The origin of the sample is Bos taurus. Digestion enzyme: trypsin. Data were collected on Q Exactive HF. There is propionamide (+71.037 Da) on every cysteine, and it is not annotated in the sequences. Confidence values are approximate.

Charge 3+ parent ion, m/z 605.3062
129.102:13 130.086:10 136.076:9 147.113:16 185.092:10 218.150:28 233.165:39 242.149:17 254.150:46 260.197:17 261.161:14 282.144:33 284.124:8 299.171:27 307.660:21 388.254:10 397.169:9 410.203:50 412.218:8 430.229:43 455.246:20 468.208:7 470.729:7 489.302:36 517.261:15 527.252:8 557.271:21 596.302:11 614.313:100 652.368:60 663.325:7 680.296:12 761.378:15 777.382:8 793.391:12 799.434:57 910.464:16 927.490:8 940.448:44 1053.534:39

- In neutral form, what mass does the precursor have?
  1812.897 Da, calculated as (m/z − 1.00728) × 3.

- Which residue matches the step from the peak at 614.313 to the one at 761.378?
  Observed difference: 147.065. Matching residue: phenylalanine (F). Residue mass: 147.068.

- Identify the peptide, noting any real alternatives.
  {"FLLDHQGELFPSPDAK": "99%"}

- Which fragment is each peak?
  129.10 [y1-H2O], 130.09 [y1-NH3], 147.11 [y1], 185.09 [int. PS], 218.15 [y2], 233.17 [a2], 261.16 [b2], 282.14 [int. PSP], 284.12 [int. PDA], 307.66 [y6^2], 397.17 [int. PSPD], 412.22 [y4-H2O], 430.23 [y4], 468.21 [int. PSPDA], 470.73 [b8^2], 517.26 [y5], 596.30 [y6-H2O], 614.31 [y6], 663.33 [y12^2], 761.38 [y7], 777.38 [y14^2], 793.39 [b7-H2O], 940.45 [b8], 1053.53 [b9]

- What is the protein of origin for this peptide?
  Rho GTPase activating protein 1 (ARHGAP1, A0AAA9SMB1), residues 432 to 447.

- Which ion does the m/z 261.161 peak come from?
  The peak at m/z 261.161 belongs to b2, i.e. the first 2 residues (FL), charge 1+.

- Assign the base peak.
  mz=614.313; ion=y6; description=the last 6 residues (PSPDAK), charge 1+